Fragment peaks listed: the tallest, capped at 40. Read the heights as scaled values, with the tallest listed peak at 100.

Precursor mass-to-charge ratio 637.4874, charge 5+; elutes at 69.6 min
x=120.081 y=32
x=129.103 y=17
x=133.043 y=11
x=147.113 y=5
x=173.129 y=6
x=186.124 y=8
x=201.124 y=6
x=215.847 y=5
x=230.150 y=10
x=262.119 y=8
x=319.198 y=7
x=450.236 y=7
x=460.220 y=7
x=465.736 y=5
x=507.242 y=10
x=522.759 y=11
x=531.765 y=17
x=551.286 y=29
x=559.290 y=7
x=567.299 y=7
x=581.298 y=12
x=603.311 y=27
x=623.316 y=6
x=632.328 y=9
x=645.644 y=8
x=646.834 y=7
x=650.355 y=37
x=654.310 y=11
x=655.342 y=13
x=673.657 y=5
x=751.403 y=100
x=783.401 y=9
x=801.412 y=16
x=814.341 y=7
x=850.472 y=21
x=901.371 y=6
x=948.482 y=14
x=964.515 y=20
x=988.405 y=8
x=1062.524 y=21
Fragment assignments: 120.081 -> F immonium | 129.103 -> y(1)-H2O | 133.043 -> C(cam) immonium | 147.113 -> y(1) | 230.150 -> y(2)-H2O | 507.242 -> y(5) | 645.644 -> b(16) 3+ | 654.310 -> y(6) | 814.341 -> y(7) | 901.371 -> y(8) | 988.405 -> y(9)
Assignment: LPM[Oxidation]PYLKDELHHSGWNTC[Carbamidomethyl]SSC[Carbamidomethyl]FGDSTK
ID confidence: 90%
Mods: oxidation on M3, carbamidomethylation on C18 and carbamidomethylation on C21 | Molecular formula: C137H203N37O45S3 | Monoisotopic mass: 3182.3896 Da | Matched intensity: 22% | Bonds covered: 7 of 26 | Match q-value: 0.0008 | Precursor neutral mass: 3182.401 Da
Probably mixed in: TKSTGGAPTFNVTVTMTAK, charge 3, m/z 638.00; its peaks: 319.198 -> y(3) | 450.236 -> y(4) | 551.286 -> y(5) | 603.311 -> b(7) | 650.355 -> y(6) | 751.403 -> y(7) | 801.412 -> b(9) | 850.472 -> y(8) | 948.482 -> b(10) | 964.515 -> y(9) | 1062.524 -> b(11)

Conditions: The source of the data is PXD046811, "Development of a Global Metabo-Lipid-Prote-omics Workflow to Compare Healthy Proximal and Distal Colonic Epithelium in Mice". This sample is of Mus musculus origin. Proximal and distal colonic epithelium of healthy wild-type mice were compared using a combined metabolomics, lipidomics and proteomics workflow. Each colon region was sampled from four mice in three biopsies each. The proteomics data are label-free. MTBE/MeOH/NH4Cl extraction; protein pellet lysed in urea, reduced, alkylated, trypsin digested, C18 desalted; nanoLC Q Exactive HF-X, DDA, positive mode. Sample conditions: genotype: wild type; health: healthy. Digestion protease: trypsin. How were the spectra acquired? On Q Exactive HF-X, using HCD.